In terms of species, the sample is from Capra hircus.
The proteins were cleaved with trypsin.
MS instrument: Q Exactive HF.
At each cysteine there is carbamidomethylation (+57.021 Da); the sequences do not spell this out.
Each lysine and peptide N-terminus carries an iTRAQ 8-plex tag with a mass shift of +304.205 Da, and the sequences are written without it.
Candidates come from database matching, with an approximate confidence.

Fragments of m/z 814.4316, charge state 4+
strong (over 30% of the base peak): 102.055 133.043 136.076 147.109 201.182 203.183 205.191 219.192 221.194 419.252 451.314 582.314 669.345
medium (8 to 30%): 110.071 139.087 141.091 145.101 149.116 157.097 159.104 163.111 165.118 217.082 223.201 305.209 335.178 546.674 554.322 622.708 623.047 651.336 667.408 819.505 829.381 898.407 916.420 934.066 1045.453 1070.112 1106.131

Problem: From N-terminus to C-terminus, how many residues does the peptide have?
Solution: It has 20 residues.

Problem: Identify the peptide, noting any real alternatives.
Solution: NYSCSEASADLDKLREENLK
Certainty: almost certain

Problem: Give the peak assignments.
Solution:
immonium E	102.055
immonium C(cam)	133.043
immonium Y	136.076
cleaved tag	305.209
b1	419.252
y1	451.314
y8 3+	546.674
a2	554.322
b2	582.314
y10 3+	622.708
y10 3+ isotope	623.047
b3-H2O	651.336
b3	669.345
y8 2+	819.505
b4	829.381
b5-H2O	898.407
b6	1045.453
y13 2+	1070.112

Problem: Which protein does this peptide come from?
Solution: Arginine--tRNA ligase, cytoplasmic (RARS1, A0A452FHC1), residues 31 to 50; it is shared, with other genes numbering 3.

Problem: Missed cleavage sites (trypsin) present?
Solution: Yes: after K13 and R15 (2 in all).